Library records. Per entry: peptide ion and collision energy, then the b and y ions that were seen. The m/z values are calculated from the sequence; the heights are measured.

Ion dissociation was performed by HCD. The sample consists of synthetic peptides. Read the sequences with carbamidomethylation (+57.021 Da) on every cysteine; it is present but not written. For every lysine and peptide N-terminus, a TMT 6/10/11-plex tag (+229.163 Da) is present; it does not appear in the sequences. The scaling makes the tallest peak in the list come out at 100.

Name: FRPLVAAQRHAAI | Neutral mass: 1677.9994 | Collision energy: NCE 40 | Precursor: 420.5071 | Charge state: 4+
#MZ;intensity;assignment
132.102;43;y1
203.139;15;y2
267.173;22;b2(2+)
315.700;3;b3(2+)
372.242;18;b4(2+)
377.239;7;b1
421.776;23;b5(2+)
423.598;100;b9(3+)
457.295;37;b6(2+)
469.284;45;b10(3+)
492.813;31;b7(2+)
492.963;22;b11(3+)
516.642;3;b12(3+)
533.340;5;b2
556.843;49;b8(2+)
567.336;3;y5
634.893;47;b9(2+)
695.395;6;y6
766.432;2;y7
837.469;3;y8
913.582;3;b6
984.619;4;b7
1112.678;5;b8
//

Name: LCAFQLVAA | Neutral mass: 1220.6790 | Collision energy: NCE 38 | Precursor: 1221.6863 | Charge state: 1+
#MZ;intensity;assignment
343.254;44;b1
503.285;70;b2
574.322;63;b3
721.390;62;b4
849.449;100;b5
962.533;31;b6
1061.602;8;b7
1132.639;1;b8
//

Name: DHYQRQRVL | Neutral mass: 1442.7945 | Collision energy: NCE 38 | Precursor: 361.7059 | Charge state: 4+
#MZ;intensity;assignment
132.102;6;y1
231.170;3;y2
241.632;10;b2(2+)
323.163;2;b3(2+)
336.219;2;y5(2+)
345.197;100;b1
387.193;4;b4(2+)
387.271;5;y3
400.248;17;y6(2+)
405.218;2;b7(3+)
465.243;7;b5(2+)
481.780;28;y7(2+)
482.256;35;b2
515.330;9;y4
529.272;2;b6(2+)
550.310;5;y8(2+)
645.319;3;b3
//

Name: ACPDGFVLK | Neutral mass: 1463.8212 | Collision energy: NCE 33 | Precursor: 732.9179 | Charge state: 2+
#MZ;intensity;assignment
301.207;32;b1
376.276;33;y1
461.238;55;b2
489.360;21;y2
502.803;8;y7(2+)
558.291;2;b3
582.818;8;y8(2+)
588.428;9;y3
673.318;100;b4
730.339;3;b5
735.497;5;y4
792.518;83;y5
877.408;5;b6
907.545;9;y6
976.476;6;b7
1004.598;26;y7
1089.560;6;b8
1164.628;5;y8
//

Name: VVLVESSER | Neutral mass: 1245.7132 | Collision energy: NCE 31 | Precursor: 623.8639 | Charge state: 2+
#MZ;intensity;assignment
175.119;69;y1
304.162;4;y2
329.239;75;b1
391.194;2;y3
428.307;41;b2
478.226;71;y4
541.391;39;b3
607.268;13;y5
640.460;44;b4
706.337;22;y6
769.502;70;b5
819.421;39;y7
856.534;21;b6
918.489;100;y8
943.566;12;b7
1072.609;30;b8
//

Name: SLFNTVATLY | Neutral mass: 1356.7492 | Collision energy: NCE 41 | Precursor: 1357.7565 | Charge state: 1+
#MZ;intensity;assignment
317.202;100;b1
430.286;78;b2
577.355;58;b3
691.398;87;b4
792.445;39;b5
891.514;11;b6
962.551;6;b7
//